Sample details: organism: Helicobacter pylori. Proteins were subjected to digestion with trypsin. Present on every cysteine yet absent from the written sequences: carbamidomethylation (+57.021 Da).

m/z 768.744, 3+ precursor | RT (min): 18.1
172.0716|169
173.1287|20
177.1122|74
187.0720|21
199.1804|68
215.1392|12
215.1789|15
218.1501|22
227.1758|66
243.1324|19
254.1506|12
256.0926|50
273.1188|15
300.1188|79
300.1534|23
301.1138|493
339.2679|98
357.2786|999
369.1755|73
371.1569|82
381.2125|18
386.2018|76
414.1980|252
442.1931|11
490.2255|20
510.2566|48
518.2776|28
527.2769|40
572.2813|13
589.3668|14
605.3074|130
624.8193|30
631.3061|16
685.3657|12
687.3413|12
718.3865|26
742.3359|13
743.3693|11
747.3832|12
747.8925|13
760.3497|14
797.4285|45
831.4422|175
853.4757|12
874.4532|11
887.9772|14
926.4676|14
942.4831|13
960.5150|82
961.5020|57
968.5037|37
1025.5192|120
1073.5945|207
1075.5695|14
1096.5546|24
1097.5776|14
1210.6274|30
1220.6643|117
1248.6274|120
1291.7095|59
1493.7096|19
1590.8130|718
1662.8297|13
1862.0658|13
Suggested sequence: GGEILIVESDAFLELISHYAK (prob. 0.90)
Modifications: none; Chemical formula: C106H166N24O33; Cleavages seen: 10 of 20; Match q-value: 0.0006; Source protein: Dihydroorotase (AA977_01325, A0A1A9HEH8); Position in protein: 110-130; Taxon: Helicobacter pylori; Neutral mass: 2303.210 Da; Stretches of unproven order: G1-E8, S9-D10, E14-L15, A20-K21
Peak annotations:
172.0716|169 = unassigned
173.1287|20 = unassigned
177.1122|74 = unassigned
187.0720|21 = unassigned
199.1804|68 = unassigned
215.1392|12 = unassigned
215.1789|15 = unassigned
218.1501|22 = y2
227.1758|66 = unassigned
243.1324|19 = unassigned
254.1506|12 = unassigned
256.0926|50 = unassigned
273.1188|15 = unassigned
300.1188|79 = unassigned
300.1534|23 = unassigned
301.1138|493 = unassigned
339.2679|98 = unassigned
357.2786|999 = unassigned
369.1755|73 = unassigned
371.1569|82 = unassigned
381.2125|18 = y3
386.2018|76 = unassigned
414.1980|252 = unassigned
442.1931|11 = unassigned
490.2255|20 = unassigned
510.2566|48 = unassigned
518.2776|28 = y4
527.2769|40 = unassigned
572.2813|13 = unassigned
589.3668|14 = unassigned
605.3074|130 = y5
624.8193|30 = unassigned
631.3061|16 = unassigned
685.3657|12 = unassigned
687.3413|12 = unassigned
718.3865|26 = y6
742.3359|13 = unassigned
743.3693|11 = unassigned
747.3832|12 = y13(2+)
747.8925|13 = unassigned
760.3497|14 = unassigned
797.4285|45 = unassigned
831.4422|175 = unassigned
853.4757|12 = unassigned
874.4532|11 = unassigned
887.9772|14 = unassigned
926.4676|14 = unassigned
942.4831|13 = unassigned
960.5150|82 = y8
961.5020|57 = unassigned
968.5037|37 = unassigned
1025.5192|120 = unassigned
1073.5945|207 = y9
1075.5695|14 = unassigned
1096.5546|24 = unassigned
1097.5776|14 = unassigned
1210.6274|30 = unassigned
1220.6643|117 = y10
1248.6274|120 = unassigned
1291.7095|59 = y11
1493.7096|19 = unassigned
1590.8130|718 = unassigned
1662.8297|13 = unassigned
1862.0658|13 = unassigned